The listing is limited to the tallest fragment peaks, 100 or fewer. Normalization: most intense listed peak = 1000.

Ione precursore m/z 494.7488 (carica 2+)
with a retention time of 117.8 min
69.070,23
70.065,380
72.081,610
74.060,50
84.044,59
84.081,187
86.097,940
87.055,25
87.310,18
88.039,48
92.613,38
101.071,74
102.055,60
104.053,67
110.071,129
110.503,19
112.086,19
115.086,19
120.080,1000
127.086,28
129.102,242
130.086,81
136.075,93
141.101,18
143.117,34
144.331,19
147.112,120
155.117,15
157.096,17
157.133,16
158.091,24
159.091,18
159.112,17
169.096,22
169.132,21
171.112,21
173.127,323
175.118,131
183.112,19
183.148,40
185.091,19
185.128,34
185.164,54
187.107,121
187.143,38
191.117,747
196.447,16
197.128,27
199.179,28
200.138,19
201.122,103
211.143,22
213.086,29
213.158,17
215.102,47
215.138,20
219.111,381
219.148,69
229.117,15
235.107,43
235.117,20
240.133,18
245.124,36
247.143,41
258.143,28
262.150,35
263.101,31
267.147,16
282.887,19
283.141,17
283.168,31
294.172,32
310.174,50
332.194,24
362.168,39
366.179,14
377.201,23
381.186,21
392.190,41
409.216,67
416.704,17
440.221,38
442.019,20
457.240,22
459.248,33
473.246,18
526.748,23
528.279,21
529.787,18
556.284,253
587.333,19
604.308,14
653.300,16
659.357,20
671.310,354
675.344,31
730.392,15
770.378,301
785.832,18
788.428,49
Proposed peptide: AFVDFFSR (prob. 0.99)
Chemical formula: C48H65N11O12
Calculated monoisotopic mass: 987.4814 Da
Bonds covered: 6 of 7
Peak assignments:
mz,ion
120.080,imm F
191.117,a2
72.081,imm V
219.111,b2
671.310,y5
770.378,y6
556.284,y4
175.118,y1
187.107,internal VD-CO
219.148,internal FV-CO
409.216,y3
88.039,imm D
215.102,internal VD
235.107,internal FS
247.143,internal FV
392.190,y3-NH3
362.168,internal FVD
245.124,y2-NH3
262.150,y2
263.101,internal DF
158.091,y1-NH3
112.086,imm R-NH3
653.300,y5-H2O

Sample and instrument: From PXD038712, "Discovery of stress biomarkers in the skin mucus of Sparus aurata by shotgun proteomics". Source organism: Sparus aurata. Proteins were cut into peptides with trypsin. Acquired on Q Exactive.